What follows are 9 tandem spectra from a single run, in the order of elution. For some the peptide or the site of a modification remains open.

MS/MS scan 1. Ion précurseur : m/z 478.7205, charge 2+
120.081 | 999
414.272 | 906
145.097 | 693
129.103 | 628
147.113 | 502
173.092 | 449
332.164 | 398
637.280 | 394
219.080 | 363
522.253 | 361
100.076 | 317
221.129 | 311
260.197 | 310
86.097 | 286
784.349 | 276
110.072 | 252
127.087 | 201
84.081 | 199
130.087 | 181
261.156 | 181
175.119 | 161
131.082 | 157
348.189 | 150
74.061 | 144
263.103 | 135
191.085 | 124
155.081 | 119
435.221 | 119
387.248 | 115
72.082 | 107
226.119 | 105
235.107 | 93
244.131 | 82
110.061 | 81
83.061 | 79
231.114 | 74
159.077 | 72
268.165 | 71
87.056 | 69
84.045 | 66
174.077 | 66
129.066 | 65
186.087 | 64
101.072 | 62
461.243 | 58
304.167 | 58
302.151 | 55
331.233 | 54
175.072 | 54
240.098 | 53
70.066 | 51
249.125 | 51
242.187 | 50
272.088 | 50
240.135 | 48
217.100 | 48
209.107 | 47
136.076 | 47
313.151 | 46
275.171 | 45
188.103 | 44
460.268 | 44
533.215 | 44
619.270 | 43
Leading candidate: ATFDSSSNK (prob. 0.99)
PTMs: none
Precursor neutral mass: 955.426 Da
Fragment ions: 74.06: immonium T | 84.08: immonium K-17 | 87.06: immonium N | 120.08: immonium F | 129.10: y1-18 | 130.09: y1-17 | 145.10: a2 | 147.11: y1 | 155.08: b2-18 | 173.09: b2 | 175.07: int(SS) | 209.11: y4-18^2 | 221.13: int(TF-28) | 231.11: int(TF-18) | 235.11: int(FD-28) | 244.13: y2-17 | 249.13: int(TF) | 261.16: y2 | 263.10: int(FD) | 302.15: b3-18 | 348.19: y3 | 435.22: y4 | 522.25: y5 | 619.27: y6-18 | 637.28: y6 | 784.35: y7

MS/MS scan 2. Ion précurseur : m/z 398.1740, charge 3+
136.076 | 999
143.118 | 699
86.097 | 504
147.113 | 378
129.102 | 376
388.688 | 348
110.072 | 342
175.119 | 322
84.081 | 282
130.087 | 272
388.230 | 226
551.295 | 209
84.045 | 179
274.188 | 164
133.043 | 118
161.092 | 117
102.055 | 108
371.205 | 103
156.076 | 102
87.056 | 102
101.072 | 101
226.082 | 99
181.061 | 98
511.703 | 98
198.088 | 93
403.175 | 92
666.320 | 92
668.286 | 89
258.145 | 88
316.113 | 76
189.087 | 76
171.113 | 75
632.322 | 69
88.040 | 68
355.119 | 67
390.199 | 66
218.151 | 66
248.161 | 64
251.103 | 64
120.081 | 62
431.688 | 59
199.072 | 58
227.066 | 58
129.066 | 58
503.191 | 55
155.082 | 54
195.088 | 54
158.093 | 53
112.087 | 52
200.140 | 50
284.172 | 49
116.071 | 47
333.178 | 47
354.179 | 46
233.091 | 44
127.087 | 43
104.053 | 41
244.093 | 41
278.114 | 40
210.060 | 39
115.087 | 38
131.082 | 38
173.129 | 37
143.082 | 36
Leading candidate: GLC[Carbamidomethyl]GHYDNEK (prob. 0.99)
PTMs: carbamidomethylation on C3
Precursor neutral mass: 1191.500 Da
Fragment ions: 84.05: immonium E-18 | 84.08: immonium K-17 | 86.10: immonium L/I | 87.06: immonium N | 88.04: immonium D | 102.06: immonium E | 110.07: immonium H | 129.10: y1-18 | 130.09: y1-17 | 133.04: immonium C(cam) | 136.08: immonium Y | 143.12: a2 | 147.11: y1 | 171.11: b2 | 195.09: int(GH) | 226.08: int(NE-18) | 244.09: int(NE) | 258.15: y2-18 | 355.12: int(C[Carbamidomethyl]GH) | 390.20: y3 | 403.18: y6^2 | 431.69: y7^2 | 503.19: y8-17^2 | 511.70: y8^2 | 668.29: y5

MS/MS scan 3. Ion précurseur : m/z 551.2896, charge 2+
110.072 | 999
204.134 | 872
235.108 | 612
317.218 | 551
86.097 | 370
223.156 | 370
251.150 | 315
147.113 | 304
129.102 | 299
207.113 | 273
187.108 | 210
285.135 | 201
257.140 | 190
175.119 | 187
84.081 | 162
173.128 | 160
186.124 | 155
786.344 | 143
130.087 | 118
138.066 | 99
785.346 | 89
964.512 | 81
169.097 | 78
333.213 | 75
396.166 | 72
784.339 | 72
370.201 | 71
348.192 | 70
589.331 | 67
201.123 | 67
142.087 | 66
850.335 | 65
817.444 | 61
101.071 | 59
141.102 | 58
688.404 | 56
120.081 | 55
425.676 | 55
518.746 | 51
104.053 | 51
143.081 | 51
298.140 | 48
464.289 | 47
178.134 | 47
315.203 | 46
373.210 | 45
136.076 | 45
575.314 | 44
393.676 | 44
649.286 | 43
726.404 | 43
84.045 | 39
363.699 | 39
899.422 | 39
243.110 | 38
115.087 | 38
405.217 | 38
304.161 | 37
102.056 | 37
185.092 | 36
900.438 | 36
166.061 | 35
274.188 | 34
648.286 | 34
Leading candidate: HFELGGQK[Carboxymethyl]K (prob. 0.75) / anything else (prob. 0.25)
Precursor neutral mass: 1100.565 Da
Fragment ions: 84.05: immonium E-18 | 84.08: immonium K-17 | 86.10: immonium L/I | 101.07: immonium Q | 102.06: immonium E | 110.07: immonium H | 120.08: immonium F | 129.10: y1-18 | 130.09: y1-17 | 147.11: y1 | 243.11: int(GGQ) | 257.14: a2 | 285.14: b2 | 315.20: y2-18 | 333.21: y2 | 396.17: b3-18 | 575.31: y5 | 688.40: y6 | 817.44: y7 | 964.51: y8

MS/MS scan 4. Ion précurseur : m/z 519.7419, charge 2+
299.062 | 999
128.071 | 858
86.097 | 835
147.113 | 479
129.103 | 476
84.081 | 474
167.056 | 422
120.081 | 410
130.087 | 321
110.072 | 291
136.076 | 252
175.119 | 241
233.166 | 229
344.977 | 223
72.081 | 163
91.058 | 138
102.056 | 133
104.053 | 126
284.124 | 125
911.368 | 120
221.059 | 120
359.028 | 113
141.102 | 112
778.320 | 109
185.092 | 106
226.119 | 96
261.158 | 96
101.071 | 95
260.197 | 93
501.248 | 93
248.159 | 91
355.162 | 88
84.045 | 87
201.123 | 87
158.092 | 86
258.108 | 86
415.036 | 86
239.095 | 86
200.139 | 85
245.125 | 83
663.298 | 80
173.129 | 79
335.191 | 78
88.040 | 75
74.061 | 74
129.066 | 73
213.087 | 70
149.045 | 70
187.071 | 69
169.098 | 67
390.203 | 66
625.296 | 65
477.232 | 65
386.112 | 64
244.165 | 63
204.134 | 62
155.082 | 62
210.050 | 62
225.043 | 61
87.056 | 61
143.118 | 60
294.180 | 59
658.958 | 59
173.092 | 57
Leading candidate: LFN[Deamidated]GETDNK (prob. 0.70) / anything else (prob. 0.30)
Precursor neutral mass: 1037.469 Da
Fragment ions: 74.06: immonium T | 84.05: immonium E-18 | 84.08: immonium K-17 | 86.10: immonium L/I | 87.06: immonium N | 88.04: immonium D | 102.06: immonium E | 120.08: immonium F | 129.10: y1-18 | 130.09: y1-17 | 147.11: y1 | 233.17: a2 | 261.16: b2 | 477.23: y4 | 663.30: b6 | 778.32: b7

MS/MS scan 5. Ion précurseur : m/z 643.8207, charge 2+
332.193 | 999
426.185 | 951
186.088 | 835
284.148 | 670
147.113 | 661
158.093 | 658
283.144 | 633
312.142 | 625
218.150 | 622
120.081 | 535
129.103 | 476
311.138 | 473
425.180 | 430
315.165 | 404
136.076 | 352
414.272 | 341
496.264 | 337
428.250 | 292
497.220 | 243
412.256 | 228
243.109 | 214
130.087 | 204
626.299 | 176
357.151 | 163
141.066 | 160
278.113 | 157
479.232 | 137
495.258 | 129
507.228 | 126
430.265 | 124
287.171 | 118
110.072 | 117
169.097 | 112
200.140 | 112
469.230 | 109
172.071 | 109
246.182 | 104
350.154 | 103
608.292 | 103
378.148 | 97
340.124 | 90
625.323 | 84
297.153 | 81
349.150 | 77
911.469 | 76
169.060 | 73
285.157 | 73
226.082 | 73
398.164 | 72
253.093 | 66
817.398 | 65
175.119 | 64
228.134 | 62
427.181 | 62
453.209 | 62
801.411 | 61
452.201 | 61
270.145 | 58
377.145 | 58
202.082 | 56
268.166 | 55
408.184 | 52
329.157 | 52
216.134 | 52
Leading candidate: NAGNLANSDP[Oxidation]AVK (prob. 0.70) / anything else (prob. 0.30)
Precursor neutral mass: 1285.627 Da
Fragment ions: 129.10: y1-18 | 130.09: y1-17 | 147.11: y1 | 158.09: a2 | 169.06: b2-17 | 186.09: b2 | 226.08: b3-17 | 243.11: b3 | 246.18: y2 | 285.16: int(GNL) | 329.16: a4 | 340.12: b4-17 | 357.15: b4 | 412.26: y4-18 | 430.27: y4 | 453.21: b5-17 | 817.40: y8

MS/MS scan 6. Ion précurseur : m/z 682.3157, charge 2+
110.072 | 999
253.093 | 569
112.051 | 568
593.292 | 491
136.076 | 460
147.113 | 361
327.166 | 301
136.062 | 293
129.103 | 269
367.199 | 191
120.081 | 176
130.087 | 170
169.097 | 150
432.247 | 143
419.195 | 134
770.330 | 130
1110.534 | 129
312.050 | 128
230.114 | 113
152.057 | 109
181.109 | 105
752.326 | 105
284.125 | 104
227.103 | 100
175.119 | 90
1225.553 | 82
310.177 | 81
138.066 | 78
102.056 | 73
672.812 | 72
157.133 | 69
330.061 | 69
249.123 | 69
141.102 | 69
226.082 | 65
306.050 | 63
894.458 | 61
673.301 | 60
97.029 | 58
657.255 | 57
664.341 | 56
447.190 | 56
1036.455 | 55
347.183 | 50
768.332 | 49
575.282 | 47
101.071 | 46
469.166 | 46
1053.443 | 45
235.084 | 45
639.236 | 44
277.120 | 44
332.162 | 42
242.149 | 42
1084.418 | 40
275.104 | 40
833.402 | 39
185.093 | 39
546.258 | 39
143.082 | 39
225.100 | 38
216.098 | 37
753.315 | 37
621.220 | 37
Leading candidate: HDSETSLPEGYK at M+1 (prob. 0.99)
PTMs: none
Precursor neutral mass: 1362.617 Da (M+1 peak)
Fragment ions: 102.06: immonium E | 110.07: immonium H | 129.10: y1-18 | 130.09: y1-17 | 136.08: immonium Y | 147.11: y1 | 225.10: a2 | 227.10: int(PE) | 235.08: b2-18 | 253.09: b2 | 284.13: int(PEG) | 310.18: y2 | 367.20: y3 | 447.19: int(PEGY) | 469.17: b4 | 575.28: y5-18 | 593.29: y5 | 639.24: b6-18 | 657.26: b6 | 672.81: precursor-18^2 | 673.30: precursor-17^2 | 752.33: b7-18 | 770.33: b7 | 894.46: y8 | 1053.44: b10 | 1110.53: y10 | 1225.55: y11

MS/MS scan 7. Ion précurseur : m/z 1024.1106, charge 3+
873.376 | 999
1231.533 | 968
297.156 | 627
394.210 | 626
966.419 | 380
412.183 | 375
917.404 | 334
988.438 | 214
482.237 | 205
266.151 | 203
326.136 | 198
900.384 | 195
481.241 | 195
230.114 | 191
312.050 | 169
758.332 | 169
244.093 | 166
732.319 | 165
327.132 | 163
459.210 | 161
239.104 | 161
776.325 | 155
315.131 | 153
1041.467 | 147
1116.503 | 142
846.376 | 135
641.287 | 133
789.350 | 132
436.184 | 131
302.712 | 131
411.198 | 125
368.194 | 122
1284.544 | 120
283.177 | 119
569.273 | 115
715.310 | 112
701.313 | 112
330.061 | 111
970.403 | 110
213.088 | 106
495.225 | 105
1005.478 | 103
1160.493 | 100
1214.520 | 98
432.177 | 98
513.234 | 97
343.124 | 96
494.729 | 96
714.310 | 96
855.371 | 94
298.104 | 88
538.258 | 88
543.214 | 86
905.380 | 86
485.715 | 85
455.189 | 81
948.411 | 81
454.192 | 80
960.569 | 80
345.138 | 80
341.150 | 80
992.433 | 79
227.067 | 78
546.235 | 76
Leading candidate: APAQNSYGGAAQDPPAQSGYGDPAQDTQSGY at M+1 (prob. 0.90)
PTMs: none
Precursor neutral mass: 3069.310 Da (M+1 peak)
Fragment ions: 239.10: y2 | 266.15: int(PPA) | 297.16: int(PAQ) | 315.13: int(AQD) | 326.14: y3 | 327.13: int(QDT-18) | 345.14: int(QDT) | 368.19: b4 | 394.21: int(PPAQ) | 411.20: int(PAQN) | 412.18: int(AQDP) | 436.18: y4-18 | 454.19: y4 | 481.24: int(PPAQS) | 482.24: b5 | 513.23: int(PAQDT) | 538.26: int(PPAQSG) | 569.27: b6 | 641.29: int(PAQDTQ) | 714.31: b7-18 | 715.31: b7-17 | 732.32: b7 | 789.35: b8 | 846.38: b9 | 900.38: b10-17 | 917.40: b10 | 948.41: y9-18 | 966.42: y9 | 988.44: b11 | 1116.50: b12 | 1214.52: b13-17 | 1231.53: b13

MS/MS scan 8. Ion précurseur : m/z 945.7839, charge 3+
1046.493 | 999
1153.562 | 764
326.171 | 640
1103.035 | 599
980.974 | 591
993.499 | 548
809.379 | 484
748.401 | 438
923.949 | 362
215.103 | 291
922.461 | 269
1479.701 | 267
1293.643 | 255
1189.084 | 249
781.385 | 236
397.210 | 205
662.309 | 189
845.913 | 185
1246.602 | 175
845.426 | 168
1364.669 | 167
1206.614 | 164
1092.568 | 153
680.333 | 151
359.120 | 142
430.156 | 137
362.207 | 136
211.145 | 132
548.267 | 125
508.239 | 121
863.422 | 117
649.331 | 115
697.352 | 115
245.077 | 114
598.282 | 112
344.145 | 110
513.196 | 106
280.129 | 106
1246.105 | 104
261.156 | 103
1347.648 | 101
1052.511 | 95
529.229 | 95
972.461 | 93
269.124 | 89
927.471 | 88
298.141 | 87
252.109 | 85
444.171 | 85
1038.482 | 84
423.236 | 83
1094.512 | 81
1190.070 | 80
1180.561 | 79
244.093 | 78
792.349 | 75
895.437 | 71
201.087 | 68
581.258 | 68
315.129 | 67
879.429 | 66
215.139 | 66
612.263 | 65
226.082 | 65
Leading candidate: VDENATLMNGVETTGPARDDVPETFR at M+1 (prob. 0.99)
PTMs: none
Precursor neutral mass: 2834.330 Da (M+1 peak)
Fragment ions: 215.10: b2 | 215.14: int(TL) | 226.08: int(EN-18) | 244.09: int(EN) | 245.08: int(DE) | 315.13: int(ENA) | 326.17: int(VPE) | 344.15: b3 | 359.12: int(DEN) | 423.24: y3 | 430.16: int(DENA) | 529.23: b5 | 612.26: b6-18 | 649.33: y5 | 680.33: y12^2 | 748.40: y6 | 781.39: y14^2 | 845.43: y7-18 | 845.91: y15^2 | 863.42: y7 | 895.44: y16^2 | 923.95: y17^2 | 972.46: y18-17^2 | 980.97: y18^2 | 1046.49: y19^2 | 1094.51: y20-17^2 | 1103.04: y20^2 | 1153.56: y21^2 | 1180.56: y22-17^2 | 1189.08: y22^2 | 1246.11: y23^2 | 1246.60: y23^2 isotope

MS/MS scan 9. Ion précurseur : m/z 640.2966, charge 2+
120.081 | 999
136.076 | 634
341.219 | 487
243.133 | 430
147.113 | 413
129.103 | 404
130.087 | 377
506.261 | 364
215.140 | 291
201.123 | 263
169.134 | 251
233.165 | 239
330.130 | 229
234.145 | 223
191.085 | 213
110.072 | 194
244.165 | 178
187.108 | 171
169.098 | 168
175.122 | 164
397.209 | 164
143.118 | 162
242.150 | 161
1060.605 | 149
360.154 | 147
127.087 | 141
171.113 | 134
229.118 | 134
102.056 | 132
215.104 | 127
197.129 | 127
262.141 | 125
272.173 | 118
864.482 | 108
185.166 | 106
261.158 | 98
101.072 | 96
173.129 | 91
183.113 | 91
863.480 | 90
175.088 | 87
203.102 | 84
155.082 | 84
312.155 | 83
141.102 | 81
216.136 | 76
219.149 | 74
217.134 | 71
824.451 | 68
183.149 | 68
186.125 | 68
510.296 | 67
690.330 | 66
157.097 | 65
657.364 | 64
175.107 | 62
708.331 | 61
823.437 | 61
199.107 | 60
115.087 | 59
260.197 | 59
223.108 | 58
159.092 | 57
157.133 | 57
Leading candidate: VDDIEW[Oxidation]PFDK (prob. 0.75) / anything else (prob. 0.25)
Precursor neutral mass: 1278.579 Da
Fragment ions: 102.06: immonium E | 120.08: immonium F | 129.10: y1-18 | 130.09: y1-17 | 147.11: y1 | 159.09: immonium W | 187.11: a2 | 215.10: b2 | 262.14: y2 | 330.13: b3 | 360.15: int(PFD) | 506.26: y4 | 690.33: y5-18 | 708.33: y5

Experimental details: Organisms in this study: Caenorhabditis elegans and Homo sapiens. Protease: trypsin. Spectra were acquired by HCD fragmentation; the instrument was Q Exactive HF.